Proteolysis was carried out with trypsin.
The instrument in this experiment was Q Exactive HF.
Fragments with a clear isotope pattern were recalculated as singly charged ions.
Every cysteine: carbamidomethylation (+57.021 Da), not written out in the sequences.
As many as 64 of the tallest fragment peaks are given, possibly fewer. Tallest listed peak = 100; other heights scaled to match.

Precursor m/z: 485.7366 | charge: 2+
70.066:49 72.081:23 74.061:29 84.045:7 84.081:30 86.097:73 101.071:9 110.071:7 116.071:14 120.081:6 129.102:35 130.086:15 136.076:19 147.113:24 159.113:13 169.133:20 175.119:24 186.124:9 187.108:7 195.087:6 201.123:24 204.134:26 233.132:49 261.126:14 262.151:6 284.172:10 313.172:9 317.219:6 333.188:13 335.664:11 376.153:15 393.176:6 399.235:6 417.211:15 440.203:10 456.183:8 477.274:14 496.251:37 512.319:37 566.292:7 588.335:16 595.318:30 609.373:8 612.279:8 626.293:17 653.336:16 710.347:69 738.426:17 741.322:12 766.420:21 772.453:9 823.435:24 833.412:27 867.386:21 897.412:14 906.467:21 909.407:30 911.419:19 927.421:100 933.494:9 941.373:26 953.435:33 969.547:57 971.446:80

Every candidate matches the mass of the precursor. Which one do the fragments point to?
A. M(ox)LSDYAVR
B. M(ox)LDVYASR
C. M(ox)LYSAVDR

Option B. Matching the b and y ions to the spectrum gives 4 for A, 9 for B and 4 for C.

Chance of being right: 99%
Identified fragments: 72.08: imm V; 86.10: imm L/I; 136.08: imm Y; 175.12: y1; 233.13: a2; 261.13: b2; 262.15: y2; 333.19: y3; 376.15: b3; 496.25: y4; 595.32: y5; 710.35: y6; 823.44: y7